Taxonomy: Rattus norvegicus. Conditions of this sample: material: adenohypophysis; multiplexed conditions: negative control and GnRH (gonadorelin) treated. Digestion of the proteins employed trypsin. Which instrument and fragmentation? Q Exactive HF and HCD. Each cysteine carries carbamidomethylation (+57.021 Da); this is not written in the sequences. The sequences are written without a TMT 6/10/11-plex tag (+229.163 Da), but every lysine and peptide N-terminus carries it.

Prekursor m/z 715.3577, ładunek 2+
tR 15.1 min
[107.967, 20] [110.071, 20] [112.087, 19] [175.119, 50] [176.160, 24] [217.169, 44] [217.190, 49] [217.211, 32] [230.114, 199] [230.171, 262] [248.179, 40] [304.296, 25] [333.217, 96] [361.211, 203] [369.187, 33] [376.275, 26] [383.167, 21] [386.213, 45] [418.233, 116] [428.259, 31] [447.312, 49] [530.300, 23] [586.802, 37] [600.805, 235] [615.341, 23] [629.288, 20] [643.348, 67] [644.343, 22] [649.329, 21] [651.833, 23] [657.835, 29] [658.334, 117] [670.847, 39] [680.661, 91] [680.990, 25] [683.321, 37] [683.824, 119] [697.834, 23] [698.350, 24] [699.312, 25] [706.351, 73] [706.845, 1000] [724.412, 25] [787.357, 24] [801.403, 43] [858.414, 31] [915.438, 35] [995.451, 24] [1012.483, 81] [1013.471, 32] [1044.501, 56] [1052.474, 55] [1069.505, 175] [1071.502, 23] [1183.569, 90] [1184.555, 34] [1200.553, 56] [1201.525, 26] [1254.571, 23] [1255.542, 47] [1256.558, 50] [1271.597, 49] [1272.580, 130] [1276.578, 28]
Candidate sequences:
1. MGPGAASGGERPN: secure, 99%
PTMs: only the fixed ones; Error: +1.8 ppm; Bond coverage: 8 of 12; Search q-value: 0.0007; Specificity: one end was not made by the enzyme
Ion assignments:
112.087 → imm(R-17)
230.114 → y2
230.171 → tag ion
333.217 → a1
361.211 → b1
369.187 → y3-17
386.213 → y3
418.233 → b2
600.805 → b11^2
643.348 → b5
649.329 → b12^2
699.312 → y7-17
706.351 → parent-18^2
706.845 → parent-17^2
801.403 → b7
858.414 → y9
995.451 → y11-17
1012.483 → y11
1044.501 → b10
1052.474 → y12-17
1069.505 → y12
1183.569 → b11-17